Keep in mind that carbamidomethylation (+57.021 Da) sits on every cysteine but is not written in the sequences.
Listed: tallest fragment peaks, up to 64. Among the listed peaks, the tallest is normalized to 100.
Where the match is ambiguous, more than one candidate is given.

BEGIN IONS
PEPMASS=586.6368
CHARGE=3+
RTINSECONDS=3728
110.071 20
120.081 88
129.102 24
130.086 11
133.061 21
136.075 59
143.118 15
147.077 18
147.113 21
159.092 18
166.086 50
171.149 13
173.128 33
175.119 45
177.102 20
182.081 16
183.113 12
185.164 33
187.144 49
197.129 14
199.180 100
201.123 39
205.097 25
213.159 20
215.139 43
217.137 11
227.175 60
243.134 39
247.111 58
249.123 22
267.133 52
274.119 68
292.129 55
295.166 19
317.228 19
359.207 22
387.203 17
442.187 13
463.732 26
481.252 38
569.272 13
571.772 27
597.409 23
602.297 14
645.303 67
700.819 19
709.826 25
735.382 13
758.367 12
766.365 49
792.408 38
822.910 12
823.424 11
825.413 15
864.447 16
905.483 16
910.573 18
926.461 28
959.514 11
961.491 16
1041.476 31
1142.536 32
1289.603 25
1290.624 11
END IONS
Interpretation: LLLEFTDTSYEEK[Methyl]R
Probability correct: 80%
Other possibilities: LLLEFTDTSYE[Methyl]EKR (5%); LLLEFTDTSYEE[Methyl]KR (5%)
From protein: Glutathione S-transferase Mu 3 (GSTM3, P21266)
Labelled peaks, taking the likeliest candidate: [(120.081, "immonium F"), (136.075, "immonium Y"), (175.119, "y(1)"), (199.180, "a(2)"), (215.139, "int. LE-CO"), (227.175, "b(2)"), (243.134, "int. LE"), (249.123, "int. FT"), (317.228, "y(2)"), (463.732, "y(7)(2+)"), (571.772, "y(9)(2+)"), (645.303, "y(10)(2+)"), (700.819, "y(11)-H2O(2+)"), (709.826, "y(11)(2+)"), (766.365, "y(12)(2+)"), (792.408, "b(13)(2+)"), (822.910, "y(13)(2+)"), (825.413, "y(6)"), (926.461, "y(7)"), (1041.476, "y(8)"), (1142.536, "y(9)"), (1289.603, "y(10)")]

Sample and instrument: The sample was taken from Homo sapiens. Experimental condition: material: laser-microdissected kidney biopsy tissue (FFPE); clinical group: idiopathic nephrotic syndrome. Cleavage enzyme: trypsin. Spectra from Orbitrap Exploris 480, fragmentation method HCD.